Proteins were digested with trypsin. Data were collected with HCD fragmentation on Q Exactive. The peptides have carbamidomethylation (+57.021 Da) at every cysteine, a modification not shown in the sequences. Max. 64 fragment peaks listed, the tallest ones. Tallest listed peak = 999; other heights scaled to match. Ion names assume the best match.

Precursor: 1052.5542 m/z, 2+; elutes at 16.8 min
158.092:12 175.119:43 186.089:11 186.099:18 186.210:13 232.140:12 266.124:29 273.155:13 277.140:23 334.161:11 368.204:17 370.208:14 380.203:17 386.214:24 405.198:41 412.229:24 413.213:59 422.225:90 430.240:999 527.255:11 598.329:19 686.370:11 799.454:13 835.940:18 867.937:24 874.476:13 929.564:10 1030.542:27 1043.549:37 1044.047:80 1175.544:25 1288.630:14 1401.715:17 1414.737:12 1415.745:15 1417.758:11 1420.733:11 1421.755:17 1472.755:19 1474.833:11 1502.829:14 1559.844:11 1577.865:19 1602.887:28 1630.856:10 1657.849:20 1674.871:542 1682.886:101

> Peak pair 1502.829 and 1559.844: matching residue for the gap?
Peak-to-peak difference 57.015; matches glycine (G), residue mass 57.021.

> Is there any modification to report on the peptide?
Nope.

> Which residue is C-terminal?
Arginine [R].

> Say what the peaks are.
158.092  y1-NH3
175.119  y1
232.140  y2
266.124  b3
405.198  b4-NH3
412.229  y4-H2O
413.213  y4-NH3
422.225  b4
430.240  y4
527.255  y5-H2O
686.370  b7-NH3
799.454  b8-NH3
929.564  b9
1043.549  precursor-H2O(2+)
1044.047  precursor-NH3(2+)
1175.544  y13
1288.630  y14
1401.715  y15
1472.755  y16
1474.833  a16
1502.829  b16
1559.844  b17
1657.849  b18-NH3
1674.871  b18
1682.886  y18

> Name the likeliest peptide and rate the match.
AGHRPIALIGGGTAMVGDPTGR - very high, 99%